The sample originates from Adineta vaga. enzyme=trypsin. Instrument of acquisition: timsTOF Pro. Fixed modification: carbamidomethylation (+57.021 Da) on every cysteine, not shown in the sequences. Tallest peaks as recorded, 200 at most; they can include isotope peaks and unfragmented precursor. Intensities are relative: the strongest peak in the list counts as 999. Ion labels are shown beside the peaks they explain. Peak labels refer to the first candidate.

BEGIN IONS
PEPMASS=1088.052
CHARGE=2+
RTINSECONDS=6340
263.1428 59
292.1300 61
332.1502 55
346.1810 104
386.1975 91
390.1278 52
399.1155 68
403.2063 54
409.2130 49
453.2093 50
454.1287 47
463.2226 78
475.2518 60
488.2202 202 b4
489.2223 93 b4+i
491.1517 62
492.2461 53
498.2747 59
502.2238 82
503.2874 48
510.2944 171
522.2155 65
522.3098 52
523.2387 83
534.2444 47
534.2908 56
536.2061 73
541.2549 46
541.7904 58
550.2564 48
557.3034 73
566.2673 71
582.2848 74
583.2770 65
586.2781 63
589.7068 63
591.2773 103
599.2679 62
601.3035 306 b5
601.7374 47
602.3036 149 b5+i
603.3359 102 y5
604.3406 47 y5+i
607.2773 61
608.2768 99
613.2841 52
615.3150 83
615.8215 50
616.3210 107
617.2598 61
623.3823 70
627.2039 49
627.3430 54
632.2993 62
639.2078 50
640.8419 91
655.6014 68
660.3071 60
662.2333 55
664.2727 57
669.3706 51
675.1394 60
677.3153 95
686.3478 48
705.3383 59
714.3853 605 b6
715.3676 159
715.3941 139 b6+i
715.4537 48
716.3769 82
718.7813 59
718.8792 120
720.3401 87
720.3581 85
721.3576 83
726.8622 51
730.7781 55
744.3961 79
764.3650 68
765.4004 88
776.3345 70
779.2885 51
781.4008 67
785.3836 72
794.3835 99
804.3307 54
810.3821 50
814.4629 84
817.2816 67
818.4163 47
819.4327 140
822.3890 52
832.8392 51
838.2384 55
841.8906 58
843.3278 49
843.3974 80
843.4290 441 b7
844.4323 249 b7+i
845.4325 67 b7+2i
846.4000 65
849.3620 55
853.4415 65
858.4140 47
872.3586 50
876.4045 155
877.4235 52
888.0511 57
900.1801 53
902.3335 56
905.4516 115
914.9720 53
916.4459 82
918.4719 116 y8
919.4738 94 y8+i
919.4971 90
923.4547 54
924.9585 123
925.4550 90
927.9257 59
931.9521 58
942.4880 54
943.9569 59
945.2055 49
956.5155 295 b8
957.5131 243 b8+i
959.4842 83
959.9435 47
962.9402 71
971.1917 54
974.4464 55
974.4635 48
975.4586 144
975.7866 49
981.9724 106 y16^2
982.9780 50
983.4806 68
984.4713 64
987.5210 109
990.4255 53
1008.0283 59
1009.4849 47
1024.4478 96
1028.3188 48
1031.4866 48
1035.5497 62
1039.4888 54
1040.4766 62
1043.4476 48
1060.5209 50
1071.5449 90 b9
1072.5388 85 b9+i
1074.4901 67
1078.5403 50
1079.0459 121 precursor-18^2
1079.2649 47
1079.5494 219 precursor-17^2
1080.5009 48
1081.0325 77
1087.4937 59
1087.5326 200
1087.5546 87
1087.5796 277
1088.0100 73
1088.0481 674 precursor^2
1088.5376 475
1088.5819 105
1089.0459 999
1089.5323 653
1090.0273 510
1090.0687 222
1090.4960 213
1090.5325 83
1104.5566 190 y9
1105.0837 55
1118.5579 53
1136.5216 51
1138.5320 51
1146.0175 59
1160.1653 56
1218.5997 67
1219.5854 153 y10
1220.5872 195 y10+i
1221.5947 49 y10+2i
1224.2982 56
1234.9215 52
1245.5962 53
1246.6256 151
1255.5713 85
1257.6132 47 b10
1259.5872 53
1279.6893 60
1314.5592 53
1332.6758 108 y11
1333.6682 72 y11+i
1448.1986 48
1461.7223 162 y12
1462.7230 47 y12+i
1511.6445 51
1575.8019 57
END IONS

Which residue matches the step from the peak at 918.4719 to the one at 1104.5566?
The gap comes to 186.0847. The residue that fits is tryptophan (W), residue mass 186.0793.

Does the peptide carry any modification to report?
No.

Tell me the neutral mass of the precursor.
From (m/z − 1.00728) × 2 we get 2174.089 Da.

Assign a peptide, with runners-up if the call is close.
VIDCLIEIDWSEVDELVK (confidence 0.99)

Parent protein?
Uncharacterized protein (XAT740_LOCUS22256, A0A814UGN4, Adineta ricciae), residues 115 to 132.